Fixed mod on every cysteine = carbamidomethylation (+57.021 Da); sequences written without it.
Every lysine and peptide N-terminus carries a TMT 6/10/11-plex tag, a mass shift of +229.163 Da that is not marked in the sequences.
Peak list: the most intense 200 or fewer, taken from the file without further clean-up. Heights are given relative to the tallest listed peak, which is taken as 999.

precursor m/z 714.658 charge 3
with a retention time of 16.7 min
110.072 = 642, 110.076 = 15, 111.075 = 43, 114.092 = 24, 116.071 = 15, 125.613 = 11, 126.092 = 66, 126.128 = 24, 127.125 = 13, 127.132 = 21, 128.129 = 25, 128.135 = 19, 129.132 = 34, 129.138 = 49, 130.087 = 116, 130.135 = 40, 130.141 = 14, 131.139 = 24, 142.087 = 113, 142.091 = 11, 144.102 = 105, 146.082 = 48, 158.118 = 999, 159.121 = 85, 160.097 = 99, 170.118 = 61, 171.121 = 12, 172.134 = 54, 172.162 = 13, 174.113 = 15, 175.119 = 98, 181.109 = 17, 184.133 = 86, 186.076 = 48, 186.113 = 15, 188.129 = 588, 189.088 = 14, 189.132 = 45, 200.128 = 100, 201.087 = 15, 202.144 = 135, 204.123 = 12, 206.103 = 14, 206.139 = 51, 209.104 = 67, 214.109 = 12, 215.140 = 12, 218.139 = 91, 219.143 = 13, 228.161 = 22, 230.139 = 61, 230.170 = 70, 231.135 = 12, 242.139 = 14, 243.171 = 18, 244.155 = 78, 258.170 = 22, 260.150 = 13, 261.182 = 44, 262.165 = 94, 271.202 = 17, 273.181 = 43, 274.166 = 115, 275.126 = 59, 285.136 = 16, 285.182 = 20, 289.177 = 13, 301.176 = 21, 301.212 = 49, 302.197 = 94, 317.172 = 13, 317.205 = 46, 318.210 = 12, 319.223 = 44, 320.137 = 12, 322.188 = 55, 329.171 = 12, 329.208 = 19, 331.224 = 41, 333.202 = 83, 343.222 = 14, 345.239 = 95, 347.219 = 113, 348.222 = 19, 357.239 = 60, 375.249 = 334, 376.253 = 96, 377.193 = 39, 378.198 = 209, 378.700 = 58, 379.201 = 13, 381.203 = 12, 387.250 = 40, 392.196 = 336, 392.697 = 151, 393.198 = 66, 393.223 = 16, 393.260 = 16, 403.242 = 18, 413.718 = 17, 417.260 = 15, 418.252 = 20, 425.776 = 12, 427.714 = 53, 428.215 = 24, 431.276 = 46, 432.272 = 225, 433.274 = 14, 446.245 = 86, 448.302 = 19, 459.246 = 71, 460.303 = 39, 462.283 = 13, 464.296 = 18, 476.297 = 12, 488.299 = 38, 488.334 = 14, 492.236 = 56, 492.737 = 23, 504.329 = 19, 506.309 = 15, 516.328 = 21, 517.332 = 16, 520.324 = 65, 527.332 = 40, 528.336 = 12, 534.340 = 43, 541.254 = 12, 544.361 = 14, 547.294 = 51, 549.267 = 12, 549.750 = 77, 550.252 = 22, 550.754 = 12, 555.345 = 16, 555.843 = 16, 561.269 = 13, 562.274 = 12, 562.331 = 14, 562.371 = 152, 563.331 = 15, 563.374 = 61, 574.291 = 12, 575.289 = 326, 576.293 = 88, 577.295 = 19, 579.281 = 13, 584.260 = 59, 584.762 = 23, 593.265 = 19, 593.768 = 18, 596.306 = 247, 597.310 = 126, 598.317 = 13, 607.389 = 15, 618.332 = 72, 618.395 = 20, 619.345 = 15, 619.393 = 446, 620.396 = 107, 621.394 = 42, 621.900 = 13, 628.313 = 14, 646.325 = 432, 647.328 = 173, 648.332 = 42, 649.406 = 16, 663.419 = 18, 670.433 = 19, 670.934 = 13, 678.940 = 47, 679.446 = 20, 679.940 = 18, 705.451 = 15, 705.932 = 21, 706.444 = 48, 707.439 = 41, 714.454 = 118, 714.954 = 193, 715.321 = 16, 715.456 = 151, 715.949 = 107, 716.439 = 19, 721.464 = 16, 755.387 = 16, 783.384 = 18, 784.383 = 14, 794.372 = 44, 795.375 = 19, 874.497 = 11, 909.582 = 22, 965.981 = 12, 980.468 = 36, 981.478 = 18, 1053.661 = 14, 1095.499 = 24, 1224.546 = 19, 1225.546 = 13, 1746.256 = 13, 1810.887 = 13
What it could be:
* SEEAHAEDSVM[Oxidation]DHHFR (confident, 99%)
Formula: C86[13C]4H133N26[15N]O32S; Calculated mass: 2140.9435 Da; Intensity explained: 34%; Bonds covered: 13 of 15; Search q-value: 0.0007; Taxon: Mus musculus; Order not fixed by the main ion series: V10-D12
Assignments:
110.072 imm H
111.075 imm H iso1
126.128 reporter
127.125 reporter
127.132 reporter
128.129 reporter
128.135 reporter
129.132 reporter
129.138 reporter
130.135 reporter
130.141 reporter
131.139 reporter
175.119 y1
230.170 intact tag
317.205 b1
318.210 b1 iso1
322.188 y2
392.196 b5²⁺
392.697 b5²⁺ iso1
393.198 b5²⁺ iso2
418.252 a2
427.714 b6²⁺
428.215 b6²⁺ iso1
446.245 b2
459.246 y3
492.236 b7²⁺
492.737 b7²⁺ iso1
547.294 a3
549.750 b8²⁺
550.252 b8²⁺ iso1
550.754 b8²⁺ iso2
575.289 b3
576.293 b3 iso1
577.295 b3 iso2
579.281 y4-NH3
584.260 b9-H2O²⁺
584.762 b9-H2O²⁺ iso1
593.265 b9²⁺
593.768 b9²⁺ iso1
596.306 y4
597.310 y4 iso1
598.317 y4 iso2
618.332 a4
628.313 b4-H2O
646.325 b4
647.328 b4 iso1
648.332 b4 iso2
755.387 a5
783.384 b5
784.383 b5 iso1
794.372 y6-CH4SO
795.375 y6-CH4SO iso1
980.468 y8-CH4SO
981.478 y8-CH4SO iso1
1095.499 y9-CH4SO
1224.546 y10-CH4SO
1225.546 y10-CH4SO iso1

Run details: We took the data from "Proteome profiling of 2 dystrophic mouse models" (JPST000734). The sample was sourced from Mus musculus. Sample details: strain: C57BL/6 background; material: tibialis anterior muscle; health: mixed: healthy and Duchenne muscular dystrophy models; time: 80 weeks of age; multiplexed genotypes: wild type, mdx, mdx52 (3 mice each); fraction: IEF fraction 67. Digestion was done with trypsin. Instrument used: Q Exactive. Fragmentation used: HCD.